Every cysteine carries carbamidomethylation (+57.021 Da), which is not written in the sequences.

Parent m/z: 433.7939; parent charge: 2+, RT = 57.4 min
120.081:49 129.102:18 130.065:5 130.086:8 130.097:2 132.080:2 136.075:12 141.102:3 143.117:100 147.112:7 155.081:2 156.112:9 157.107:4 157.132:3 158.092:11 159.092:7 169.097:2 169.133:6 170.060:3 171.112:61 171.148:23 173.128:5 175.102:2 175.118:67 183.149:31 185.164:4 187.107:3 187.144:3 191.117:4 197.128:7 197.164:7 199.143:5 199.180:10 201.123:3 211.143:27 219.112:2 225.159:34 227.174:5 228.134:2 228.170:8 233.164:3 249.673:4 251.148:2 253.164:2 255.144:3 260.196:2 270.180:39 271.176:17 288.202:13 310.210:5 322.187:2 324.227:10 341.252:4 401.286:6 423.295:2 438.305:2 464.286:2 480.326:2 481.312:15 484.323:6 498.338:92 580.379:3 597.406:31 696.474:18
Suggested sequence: GLVVPIIR
Estimated probability: 50%
Not ruled out: GLVVPILR 50%
The sequence fits with Ile and with Leu.
Observed mass: 865.573 Da
Peak identities (best match): 175.118 [y1]; 288.202 [y2]; 401.286 [y3]; 498.338 [y4]; 249.673 [y4++]; 597.406 [y5]; 696.474 [y6]; 171.112 [b2]; 270.180 [b3]; 157.107 [y1-H2O]; 158.092 [y1-NH3]; 271.176 [y2-NH3]; 480.326 [y4-H2O]; 481.312 [y4-NH3]; 580.379 [y5-NH3]; 143.117 [a2]; 169.133 [int(VP-CO)]; 171.148 [int(VV-CO)]; 183.149 [int(PI-CO)]; 197.128 [int(VP)]; 199.143 [int(VV)]; 199.180 [int(II-CO)]; 211.143 [int(PI)]; 227.174 [int(II)]; 310.210 [int(VPI)]; 324.227 [int(PII)]; 423.295 [int(VPII)]

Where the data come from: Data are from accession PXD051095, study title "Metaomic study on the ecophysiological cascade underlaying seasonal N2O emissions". Recorded for this sample: organism: wastewater treatment plant microbial community; extract: total protein, tryptic peptides. Enzyme used for proteolysis: trypsin. Instrument = Q Exactive Plus; fragmentation = HCD.